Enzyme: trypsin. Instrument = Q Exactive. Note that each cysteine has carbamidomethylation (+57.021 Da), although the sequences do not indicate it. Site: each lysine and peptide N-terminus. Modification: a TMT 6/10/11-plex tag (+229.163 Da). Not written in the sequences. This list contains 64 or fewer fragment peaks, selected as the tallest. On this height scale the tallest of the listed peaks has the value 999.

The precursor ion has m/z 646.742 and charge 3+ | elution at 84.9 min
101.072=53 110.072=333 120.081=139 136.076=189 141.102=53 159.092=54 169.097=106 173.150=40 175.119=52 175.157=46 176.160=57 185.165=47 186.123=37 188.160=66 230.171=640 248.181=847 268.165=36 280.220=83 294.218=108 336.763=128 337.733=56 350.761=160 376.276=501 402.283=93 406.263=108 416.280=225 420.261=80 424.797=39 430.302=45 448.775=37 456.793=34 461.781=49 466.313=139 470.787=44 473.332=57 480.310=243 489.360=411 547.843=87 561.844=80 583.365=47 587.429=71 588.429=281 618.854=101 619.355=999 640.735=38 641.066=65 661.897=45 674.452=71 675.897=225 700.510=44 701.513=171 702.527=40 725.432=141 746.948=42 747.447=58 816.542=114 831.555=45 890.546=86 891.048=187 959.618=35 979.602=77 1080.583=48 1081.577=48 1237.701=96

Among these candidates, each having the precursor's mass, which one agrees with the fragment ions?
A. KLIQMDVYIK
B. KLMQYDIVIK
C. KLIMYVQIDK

B (KLMQYDIVIK).

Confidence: very strong
Assignments: y1 (376.276) | y2 (489.360) | y3 (588.429) | y4 (701.513) | y5 (816.542) | y6 (979.602) | b1 (587.429) | b1^2 (294.218) | b2 (700.510) | b2^2 (350.761) | b3 (831.555) | b3^2 (416.280) | b4 (959.618) | b4^2 (480.310) | b5^2 (561.844) | b6 (1237.701) | b6^2 (619.355) | b7^2 (675.897) | b8^2 (725.432) | prec-18^3 (640.735) | prec-17^3 (641.066) | Imm-Q (101.072) | Imm-Y (136.076) | tag ion (230.171)